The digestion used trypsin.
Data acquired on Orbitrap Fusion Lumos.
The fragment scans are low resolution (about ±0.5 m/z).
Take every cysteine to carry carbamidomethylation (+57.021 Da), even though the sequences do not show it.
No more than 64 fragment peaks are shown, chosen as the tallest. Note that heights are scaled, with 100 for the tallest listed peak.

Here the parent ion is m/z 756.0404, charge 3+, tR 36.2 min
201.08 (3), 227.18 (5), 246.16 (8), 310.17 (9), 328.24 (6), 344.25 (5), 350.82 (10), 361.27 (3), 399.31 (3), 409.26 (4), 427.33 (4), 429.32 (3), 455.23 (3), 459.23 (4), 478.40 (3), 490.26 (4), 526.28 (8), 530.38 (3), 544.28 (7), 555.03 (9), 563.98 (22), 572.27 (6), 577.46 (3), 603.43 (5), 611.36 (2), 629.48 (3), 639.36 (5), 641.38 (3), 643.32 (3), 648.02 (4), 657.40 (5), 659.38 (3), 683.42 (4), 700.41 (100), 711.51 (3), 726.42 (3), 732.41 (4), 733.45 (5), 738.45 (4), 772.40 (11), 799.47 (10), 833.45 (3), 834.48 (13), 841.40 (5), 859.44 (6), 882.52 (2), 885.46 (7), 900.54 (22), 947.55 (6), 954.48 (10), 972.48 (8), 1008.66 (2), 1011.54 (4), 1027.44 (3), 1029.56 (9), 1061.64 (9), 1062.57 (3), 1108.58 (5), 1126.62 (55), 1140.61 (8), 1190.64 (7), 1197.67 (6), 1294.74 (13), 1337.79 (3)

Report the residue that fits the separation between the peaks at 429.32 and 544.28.
The gap is 114.96, which matches aspartate (D), residue mass 115.03.

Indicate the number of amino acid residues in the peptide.
Its length is 21 residues.

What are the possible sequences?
{"EAIDDLDLSPAPETVPLEDAR": 0.99}

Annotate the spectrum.
- y6, 700.41
- y10, 1126.62
- y8, 900.54
- y10 2+, 563.98
- y12, 1294.74
- b7, 772.40
- b9-H2O, 954.48
- y7, 799.47
- y6 2+, 350.82
- y9, 1029.56
- y10-H2O 2+, 555.03
- y2, 246.16
- b9, 972.48
- b5-H2O or b10-H2O 2+, 526.28
- b11, 1140.61
- b5, 544.28
- b8, 885.46
- y11, 1197.67
- y5, 603.43
- y10-H2O, 1108.58
- b6, 657.40
- y3-NH3, 344.25
- y12 2+, 648.02
- y6-NH3, 683.42
- y4, 490.26
- y3, 361.27
- b2, 201.08
- b4, 429.32
- y8-H2O, 882.52